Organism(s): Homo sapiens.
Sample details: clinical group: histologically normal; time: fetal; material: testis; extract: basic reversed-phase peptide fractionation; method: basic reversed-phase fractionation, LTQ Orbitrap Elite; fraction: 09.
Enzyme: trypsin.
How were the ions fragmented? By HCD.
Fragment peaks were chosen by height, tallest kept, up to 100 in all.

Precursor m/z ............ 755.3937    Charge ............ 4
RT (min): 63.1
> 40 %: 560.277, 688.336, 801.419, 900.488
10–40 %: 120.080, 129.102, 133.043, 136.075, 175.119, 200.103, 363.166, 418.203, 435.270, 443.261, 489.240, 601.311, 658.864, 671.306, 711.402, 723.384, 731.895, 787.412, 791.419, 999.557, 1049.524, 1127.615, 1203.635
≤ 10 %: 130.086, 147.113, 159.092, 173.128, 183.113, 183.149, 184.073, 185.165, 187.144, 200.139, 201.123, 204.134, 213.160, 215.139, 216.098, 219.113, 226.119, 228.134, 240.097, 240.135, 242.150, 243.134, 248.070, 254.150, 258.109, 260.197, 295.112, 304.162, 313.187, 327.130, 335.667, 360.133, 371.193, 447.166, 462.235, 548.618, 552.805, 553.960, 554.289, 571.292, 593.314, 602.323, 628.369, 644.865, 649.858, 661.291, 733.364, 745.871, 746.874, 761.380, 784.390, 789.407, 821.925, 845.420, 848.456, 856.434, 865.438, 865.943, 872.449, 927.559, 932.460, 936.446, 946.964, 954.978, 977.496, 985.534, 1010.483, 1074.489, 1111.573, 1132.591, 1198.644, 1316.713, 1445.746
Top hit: [+43.0058]-ATKVGKDELFALEQSC[+57.0215]AQVVLQAANER
Assignment confidence: 0.90
PTMs: carbamylation on the N-terminus and carbamidomethylation on C16
Monoisotopic mass: 3017.5240 Da
Precursor mass error: +7.2 ppm
Matched intensity: 65%
Protein's organism: Homo sapiens
Measured neutral mass: 3017.546 Da
Fragment matches:
- imm F, 120.08
- imm C(cam), 133.04
- y1, 175.12
- internal-VL-CO, 185.17
- internal-AQ, 200.10
- internal-QV-CO, 200.14
- internal-VL, 213.16
- internal-EL-CO, 215.14
- b2, 216.10
- internal-FA, 219.11
- internal-QV, 228.13
- internal-EQ-H2O, 240.10
- internal-LQ, 242.15
- internal-EL, 243.13
- internal-SC[+57.0215], 248.07
- internal-EQ, 258.11
- y2, 304.16
- internal-LQA, 313.19
- y6-H2O^2+, 335.67
- internal-C[+57.0215]AQ, 360.13
- internal-LEQ, 371.19
- y3, 418.20
- b4, 443.26
- internal-QSC[+57.0215]A, 447.17
- y4, 489.24
- b15^3+, 554.29
- y5, 560.28
- b11-H2O^2+, 593.31
- b11^2+, 602.32
- b12-H2O^2+, 649.86
- b12^2+, 658.86
- y6-NH3, 671.31
- y6, 688.34
- b13^2+, 723.38
- y7-NH3, 784.39
- b14^2+, 787.41
- y7, 801.42
- b15-H2O^2+, 821.93
- b8, 872.45
- y8, 900.49
- b9, 985.53
- y9, 999.56
- b18^2+, 1010.48
- y10, 1127.62
- b10, 1132.59
- y11, 1198.64
- b11, 1203.64
- b12, 1316.71
- b13, 1445.75